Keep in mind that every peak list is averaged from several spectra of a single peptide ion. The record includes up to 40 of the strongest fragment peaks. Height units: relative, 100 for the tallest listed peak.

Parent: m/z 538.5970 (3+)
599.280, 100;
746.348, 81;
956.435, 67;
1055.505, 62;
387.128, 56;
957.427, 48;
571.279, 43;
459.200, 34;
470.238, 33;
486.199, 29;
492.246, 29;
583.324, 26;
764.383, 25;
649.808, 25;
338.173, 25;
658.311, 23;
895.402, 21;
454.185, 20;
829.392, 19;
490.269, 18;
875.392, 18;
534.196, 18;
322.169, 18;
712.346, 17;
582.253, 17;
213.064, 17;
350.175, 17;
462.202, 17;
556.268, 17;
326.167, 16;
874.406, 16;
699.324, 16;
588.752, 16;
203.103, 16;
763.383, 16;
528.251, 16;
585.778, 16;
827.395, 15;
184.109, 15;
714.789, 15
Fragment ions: 470.238 y4+ | 583.324 y5+ +L | 712.346 y6+ +E | 827.395 y7+ +D | 956.435 y8+ +E | 1055.505 y9+ +V | 528.251 y9++ | 649.808 y12++ +ATA | 699.324 y13++ +V | 658.311 b7+ | 338.173 internal LHS | 957.427 y8+ iso1
Possible peptides:
- TDVATAVEDELHSAR (confidence 0.99)
Mods: none; Chemical formula: C66H108N20O27; Bonds covered: 8 of 14; Order not shown by the fragments: T1-D2, A4-A6, H12-R15

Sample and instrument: This sample is of Zea mays origin. The spectra were recorded with CID fragmentation.